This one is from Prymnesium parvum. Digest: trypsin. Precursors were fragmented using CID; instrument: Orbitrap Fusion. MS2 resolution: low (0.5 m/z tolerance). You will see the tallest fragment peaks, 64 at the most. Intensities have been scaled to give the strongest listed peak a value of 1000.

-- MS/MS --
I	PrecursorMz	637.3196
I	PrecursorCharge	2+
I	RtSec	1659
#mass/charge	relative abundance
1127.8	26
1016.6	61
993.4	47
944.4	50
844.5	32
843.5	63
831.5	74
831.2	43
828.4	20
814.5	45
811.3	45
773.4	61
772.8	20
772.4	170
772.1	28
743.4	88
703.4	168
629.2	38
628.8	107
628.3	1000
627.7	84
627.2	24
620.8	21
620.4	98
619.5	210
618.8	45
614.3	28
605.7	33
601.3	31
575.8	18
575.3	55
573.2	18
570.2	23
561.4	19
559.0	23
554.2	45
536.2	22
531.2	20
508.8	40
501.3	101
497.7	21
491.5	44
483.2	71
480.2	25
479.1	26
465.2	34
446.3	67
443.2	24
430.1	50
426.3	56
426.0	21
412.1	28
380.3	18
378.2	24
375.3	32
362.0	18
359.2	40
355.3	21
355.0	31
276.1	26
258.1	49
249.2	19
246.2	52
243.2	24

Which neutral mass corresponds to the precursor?
1272.625 Da, calculated as (m/z − 1.00728) × 2.

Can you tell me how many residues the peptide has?
Residues: 12.

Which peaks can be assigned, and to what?
y(2) = 246.2 | y(3) = 359.2 | y(4) = 446.3 | y(5) = 575.3 | y(6) = 703.4 | y(7) = 831.5 | y(10) = 1016.6 | y(10)++ = 508.8 | b(2) = 258.1 | b(5) = 443.2 | b(8) = 828.4 | y(7)-NH3 = 814.5 | b(6)-NH3 = 554.2 | b(8)-NH3 = 811.3 | prec-H2O++ = 628.3

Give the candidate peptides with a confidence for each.
QEGGAQQESLVK (confident)